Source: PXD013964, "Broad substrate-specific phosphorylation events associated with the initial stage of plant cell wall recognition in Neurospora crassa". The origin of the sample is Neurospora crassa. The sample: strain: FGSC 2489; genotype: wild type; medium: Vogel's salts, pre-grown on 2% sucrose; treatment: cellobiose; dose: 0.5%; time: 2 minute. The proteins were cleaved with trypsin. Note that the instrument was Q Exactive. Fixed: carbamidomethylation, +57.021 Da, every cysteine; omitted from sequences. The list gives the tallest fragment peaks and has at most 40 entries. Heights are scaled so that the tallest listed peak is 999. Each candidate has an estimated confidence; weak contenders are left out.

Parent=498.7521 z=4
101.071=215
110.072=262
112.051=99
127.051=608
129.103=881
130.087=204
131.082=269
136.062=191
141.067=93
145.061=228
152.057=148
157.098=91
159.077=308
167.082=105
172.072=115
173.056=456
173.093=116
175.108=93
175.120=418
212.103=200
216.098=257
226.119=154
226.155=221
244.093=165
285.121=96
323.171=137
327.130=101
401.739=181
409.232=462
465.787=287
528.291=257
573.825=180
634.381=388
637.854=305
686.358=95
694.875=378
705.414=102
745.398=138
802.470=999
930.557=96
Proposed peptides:
1. GDASATTNGATDKPAPKPHR, 99%
Modifications: none | Formula: C82H134N28O30 | Theoretical neutral mass: 1990.9821 Da | Cleavages seen: 12 of 19 | Taxon: Neurospora crassa | Measured neutral mass: 1990.979 Da | Order taken from the database: G1-D2, S4-T6, G9-A10, T11-D12, P16-K17, P18-H19
Peak identities:
y7 802.47
y3 409.23
b2 173.06
y1 175.12
y5 634.38
y13++ 694.88
int(AS) 159.08
y12++ 637.85
y8++ 465.79
int(AS-CO) 131.08
immonium H 110.07
a3 216.10
a2 145.06
int(KP) 226.16
y7++ 401.74
y10++ 573.83
b3 244.09
y14++ 745.40
int(AT) 173.09
int(NG) 172.07
y6 705.41
y8 930.56
y13-NH3++ 686.36
int(AS-H2O) 141.07